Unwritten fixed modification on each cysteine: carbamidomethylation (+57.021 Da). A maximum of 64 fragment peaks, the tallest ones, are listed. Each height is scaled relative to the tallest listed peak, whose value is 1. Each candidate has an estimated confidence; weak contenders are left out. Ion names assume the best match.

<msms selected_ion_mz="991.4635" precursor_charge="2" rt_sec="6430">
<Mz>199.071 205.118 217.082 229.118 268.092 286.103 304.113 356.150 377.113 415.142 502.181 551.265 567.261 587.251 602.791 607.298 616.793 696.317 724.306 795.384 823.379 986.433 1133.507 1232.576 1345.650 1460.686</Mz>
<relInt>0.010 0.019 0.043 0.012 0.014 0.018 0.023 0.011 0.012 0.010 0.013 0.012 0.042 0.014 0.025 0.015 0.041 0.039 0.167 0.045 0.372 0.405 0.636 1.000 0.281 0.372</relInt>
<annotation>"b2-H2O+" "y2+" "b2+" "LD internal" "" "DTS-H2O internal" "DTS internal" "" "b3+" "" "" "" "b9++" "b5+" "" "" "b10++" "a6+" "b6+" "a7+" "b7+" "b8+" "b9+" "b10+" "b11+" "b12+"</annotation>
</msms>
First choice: TDCPIHVYFVLDTSESV (confidence 99%)
Modified residues: only the fixed ones
Monoisotopic mass: 1980.9139 Da
Precursor error: -0.7 ppm
Bond coverage: 11 of 16
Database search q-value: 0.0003
Species: Homo sapiens
Measured neutral mass: 1980.912 Da
Termini: one end was not made by the enzyme

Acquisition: The sample material stems from Homo sapiens. Sample details: clinical group: ovarian cancer metastasis; extract: ECM enrichment, urea solubilization, trypsin digest. Proteins were proteolysed with trypsin. Instrument for these spectra: Q Exactive.